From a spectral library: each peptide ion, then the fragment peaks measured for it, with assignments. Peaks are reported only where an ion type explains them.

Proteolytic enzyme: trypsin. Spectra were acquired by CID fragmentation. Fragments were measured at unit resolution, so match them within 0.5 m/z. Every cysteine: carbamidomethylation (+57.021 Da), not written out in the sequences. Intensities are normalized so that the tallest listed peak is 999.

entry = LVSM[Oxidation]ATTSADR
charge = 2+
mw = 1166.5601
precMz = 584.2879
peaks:
478.19 999 "y9^2+" | 955.01 461 "y9" | 549.02 309 "y5" | 956.08 252 "y9 M+1" |
721.11 244 "y7" | 650.02 161 "y6" | 448.18 158 "y4" | 185.10 122 "a2" |
213.08 112 "b2"
//
Estimated confidence: confident, 99%

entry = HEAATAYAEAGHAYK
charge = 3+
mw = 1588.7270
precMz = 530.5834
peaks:
581.05 999 "b6" | 640.79 949 "b13^2+" | 744.07 905 "b7" | 775.12 840 "y7" |
575.11 815 "y5" | 722.29 806 "b14^2+" | 662.30 782 "y13^2+" | 408.15 647 "b8^2+" |
726.76 624 "y14^2+" | 646.05 584 "y6" | 472.62 518 "b9^2+" | 423.72 512 "y8^2+" |
745.11 473 "b7 M+1" | 846.23 440 "y8" | 776.08 398 "y7 M+1" | 505.22 390 "y9^2+" |
372.46 383 "b7^2+" | 815.06 375 "b8" | 524.56 334 "prec-H2O^3+" | 266.96 307 "b2" |
509.97 293 "b5" | 507.92 279 "b10^2+" | 576.08 274 "y5 M+1" | 563.06 259 "b6-H2O"
//
Estimated confidence: confident, 99%